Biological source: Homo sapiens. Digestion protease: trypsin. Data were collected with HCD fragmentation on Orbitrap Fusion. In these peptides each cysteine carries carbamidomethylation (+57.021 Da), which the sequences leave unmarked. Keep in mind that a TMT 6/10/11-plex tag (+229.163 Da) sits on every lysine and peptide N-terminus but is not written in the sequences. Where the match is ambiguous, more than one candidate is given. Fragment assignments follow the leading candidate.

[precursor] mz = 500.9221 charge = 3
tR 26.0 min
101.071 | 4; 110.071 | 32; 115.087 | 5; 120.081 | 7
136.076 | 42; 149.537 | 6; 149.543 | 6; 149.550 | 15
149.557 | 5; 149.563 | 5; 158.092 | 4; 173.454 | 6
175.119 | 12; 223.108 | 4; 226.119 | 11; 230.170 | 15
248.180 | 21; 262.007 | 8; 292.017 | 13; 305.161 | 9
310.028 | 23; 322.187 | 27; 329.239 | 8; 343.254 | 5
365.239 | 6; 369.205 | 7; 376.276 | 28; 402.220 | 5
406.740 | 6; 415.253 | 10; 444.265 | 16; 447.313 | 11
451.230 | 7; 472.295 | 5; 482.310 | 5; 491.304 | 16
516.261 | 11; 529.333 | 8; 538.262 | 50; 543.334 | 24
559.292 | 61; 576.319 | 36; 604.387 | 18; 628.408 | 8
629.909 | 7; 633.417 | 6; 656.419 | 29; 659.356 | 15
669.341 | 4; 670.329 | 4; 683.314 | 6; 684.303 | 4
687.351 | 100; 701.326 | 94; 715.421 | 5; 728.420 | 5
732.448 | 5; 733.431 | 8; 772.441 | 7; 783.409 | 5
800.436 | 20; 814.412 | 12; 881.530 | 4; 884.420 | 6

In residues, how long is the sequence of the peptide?
It contains 10 residues.

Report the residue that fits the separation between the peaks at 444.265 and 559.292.
The two peaks differ by 115.027; this matches aspartate (D), residue mass 115.027.

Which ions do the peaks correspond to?
175.119 -> y1 +R; 322.187 -> y2 +F; 451.230 -> y3 +E; 226.119 -> y3^2+; 538.262 -> y4 +S; 701.326 -> y5 +Y; 814.412 -> y6 +I; 329.239 -> b1 +V; 444.265 -> b2 +D; 559.292 -> b3 +D; 687.351 -> b4 +Q; 800.436 -> b5 +I; 158.092 -> y1-NH3; 305.161 -> y2-NH3; 683.314 -> y5-H2O; 684.303 -> y5-NH3; 669.341 -> b4-H2O; 670.329 -> b4-NH3; 783.409 -> b5-NH3; 659.356 -> a4; 772.441 -> a5; 101.071 -> Q immonium; 120.081 -> F immonium; 136.076 -> Y immonium; 230.170 -> whole tag

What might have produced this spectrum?
VDDQIYSEFR (almost certain)

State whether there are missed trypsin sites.
It has none.